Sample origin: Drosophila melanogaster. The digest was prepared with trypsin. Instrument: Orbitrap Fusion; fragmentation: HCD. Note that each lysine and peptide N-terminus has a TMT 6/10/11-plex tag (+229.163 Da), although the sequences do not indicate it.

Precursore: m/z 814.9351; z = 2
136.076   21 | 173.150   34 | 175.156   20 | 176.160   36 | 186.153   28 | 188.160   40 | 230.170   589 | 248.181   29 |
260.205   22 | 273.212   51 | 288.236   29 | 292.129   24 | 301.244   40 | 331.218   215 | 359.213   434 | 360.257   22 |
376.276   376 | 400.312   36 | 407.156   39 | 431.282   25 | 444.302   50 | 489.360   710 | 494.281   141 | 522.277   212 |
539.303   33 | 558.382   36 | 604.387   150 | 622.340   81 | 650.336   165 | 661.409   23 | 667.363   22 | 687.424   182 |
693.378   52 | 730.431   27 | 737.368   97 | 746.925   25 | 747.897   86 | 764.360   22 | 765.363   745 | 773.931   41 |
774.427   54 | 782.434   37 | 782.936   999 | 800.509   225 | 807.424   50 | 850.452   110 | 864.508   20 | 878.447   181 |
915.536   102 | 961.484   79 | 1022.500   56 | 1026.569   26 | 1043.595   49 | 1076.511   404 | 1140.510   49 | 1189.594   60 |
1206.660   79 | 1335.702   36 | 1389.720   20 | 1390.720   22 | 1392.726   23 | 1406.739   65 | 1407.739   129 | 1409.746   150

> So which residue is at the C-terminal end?
That is lysine (K).

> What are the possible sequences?
EYQDLM[Oxidation]DIK
P(correct): 0.99
Close rivals: nothing close

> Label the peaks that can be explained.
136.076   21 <imm. Y> | 173.150   34 <?> | 175.156   20 <?> | 176.160   36 <?> | 186.153   28 <?> | 188.160   40 <?> | 230.170   589 <intact tag> | 248.181   29 <?> |
260.205   22 <?> | 273.212   51 <?> | 288.236   29 <?> | 292.129   24 <int. YQ> | 301.244   40 <?> | 331.218   215 <a1> | 359.213   434 <b1> | 360.257   22 <?> |
376.276   376 <y1> | 400.312   36 <?> | 407.156   39 <int. YQD> | 431.282   25 <?> | 444.302   50 <?> | 489.360   710 <y2> | 494.281   141 <a2> | 522.277   212 <b2> |
539.303   33 <?> | 558.382   36 <?> | 604.387   150 <y3> | 622.340   81 <a3> | 650.336   165 <b3> | 661.409   23 <?> | 667.363   22 <?> | 687.424   182 <y4-CH4SO> |
693.378   52 <?> | 730.431   27 <?> | 737.368   97 <a4> | 746.925   25 <?> | 747.897   86 <?> | 764.360   22 <?> | 765.363   745 <b4> | 773.931   41 <?> |
774.427   54 <?> | 782.434   37 <?> | 782.936   999 <precursor-CH4SO 2+> | 800.509   225 <y5-CH4SO> | 807.424   50 <?> | 850.452   110 <a5> | 864.508   20 <y5> | 878.447   181 <b5> |
915.536   102 <y6-CH4SO> | 961.484   79 <b6-CH4SO> | 1022.500   56 <?> | 1026.569   26 <?> | 1043.595   49 <y7-CH4SO> | 1076.511   404 <b7-CH4SO> | 1140.510   49 <b7> | 1189.594   60 <b8-CH4SO> |
1206.660   79 <y8-CH4SO> | 1335.702   36 <?> | 1389.720   20 <?> | 1390.720   22 <?> | 1392.726   23 <?> | 1406.739   65 <?> | 1407.739   129 <?> | 1409.746   150 <?>

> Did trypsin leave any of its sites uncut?
The peptide contains none.

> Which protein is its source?
Lamin Dm0 (Lam, P08928), residues 381 to 389.